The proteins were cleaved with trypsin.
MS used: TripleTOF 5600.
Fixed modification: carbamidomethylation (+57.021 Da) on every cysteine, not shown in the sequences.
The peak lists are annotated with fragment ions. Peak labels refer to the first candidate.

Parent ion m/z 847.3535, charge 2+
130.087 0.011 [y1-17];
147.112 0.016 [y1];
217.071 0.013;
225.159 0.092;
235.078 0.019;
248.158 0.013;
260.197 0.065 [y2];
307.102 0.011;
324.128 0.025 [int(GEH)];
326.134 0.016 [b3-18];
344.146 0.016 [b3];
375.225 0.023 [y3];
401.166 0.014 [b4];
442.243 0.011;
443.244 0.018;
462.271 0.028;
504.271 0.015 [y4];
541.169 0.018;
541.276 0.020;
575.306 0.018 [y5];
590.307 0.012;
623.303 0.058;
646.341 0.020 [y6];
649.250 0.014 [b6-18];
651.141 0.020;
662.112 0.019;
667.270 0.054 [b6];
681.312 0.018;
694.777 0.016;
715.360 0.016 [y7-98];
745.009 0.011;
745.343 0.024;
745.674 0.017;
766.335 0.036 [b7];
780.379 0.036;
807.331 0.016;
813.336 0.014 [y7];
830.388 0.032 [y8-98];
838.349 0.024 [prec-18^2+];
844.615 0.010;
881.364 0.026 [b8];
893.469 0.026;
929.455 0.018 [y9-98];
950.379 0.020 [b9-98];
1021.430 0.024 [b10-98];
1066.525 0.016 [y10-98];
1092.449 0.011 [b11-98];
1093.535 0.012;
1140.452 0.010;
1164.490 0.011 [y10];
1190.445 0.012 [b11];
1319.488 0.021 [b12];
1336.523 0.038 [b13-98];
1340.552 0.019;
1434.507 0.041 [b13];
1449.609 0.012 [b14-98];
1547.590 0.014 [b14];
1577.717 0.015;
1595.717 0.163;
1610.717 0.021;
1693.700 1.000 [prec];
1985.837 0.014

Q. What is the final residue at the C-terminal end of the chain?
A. Residue: lysine (K).

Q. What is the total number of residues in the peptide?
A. Its length is 15 residues.

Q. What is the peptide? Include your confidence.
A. [Acetyl]-ATEGEHVDS[Phospho]AAEDLK
Certainty: 99%

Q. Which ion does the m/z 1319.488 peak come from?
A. m/z 1319.488 = b12; the first 12 residues (ATEGEHVDSAAE), charge 1+.

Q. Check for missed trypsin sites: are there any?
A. No missed sites.